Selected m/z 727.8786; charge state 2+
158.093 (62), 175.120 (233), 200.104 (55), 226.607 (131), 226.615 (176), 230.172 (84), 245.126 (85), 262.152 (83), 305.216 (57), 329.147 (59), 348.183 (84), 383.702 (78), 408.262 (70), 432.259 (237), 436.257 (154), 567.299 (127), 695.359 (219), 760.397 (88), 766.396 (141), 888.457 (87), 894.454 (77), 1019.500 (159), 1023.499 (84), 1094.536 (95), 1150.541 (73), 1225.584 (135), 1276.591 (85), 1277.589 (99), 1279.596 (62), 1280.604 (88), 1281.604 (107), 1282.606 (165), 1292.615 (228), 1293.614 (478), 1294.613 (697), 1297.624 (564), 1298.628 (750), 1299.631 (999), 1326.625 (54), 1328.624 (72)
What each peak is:
175.120: y1 +R
262.152: y2 +S
432.259: y4 +AV
760.397: y7 +AQE
888.457: y8 +Q
1019.500: y9 +M
436.257: b1 +(tmtpro)-M
567.299: b2 +M
695.359: b3 +Q
766.396: b4 +A
894.454: b5 +Q
1023.499: b6 +E
1094.536: b7 +A
158.093: y1-NH3
245.126: y2-NH3
408.262: a1
329.147: int. AQE
305.216: intact tag
Peptide call: (tmtpro)-MMQAQEAVSR - confident, 99%
PTMs: a TMTpro tag on the N-terminus; Error: +5.8 ppm; Backbone bonds with an ion: 9 of 9; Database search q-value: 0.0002; Observed mass: 1453.743 Da; Residues whose order the peaks leave open: none

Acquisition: Organism(s): Mus musculus. Neocortex tissue fractions run on short gels, in-gel trypsin digestion, TMT 18-plex labelling, pooling, basic pH reverse phase fractionation, nano C18 LC-MS/MS (90 min gradient) in data-dependent HCD mode on an Orbitrap. Experimental condition: run type: fraction series; material: neocortex; fraction: basic pH fraction 64. enzyme=trypsin. The instrument in this experiment was Orbitrap Exploris 480; ions were fragmented by HCD.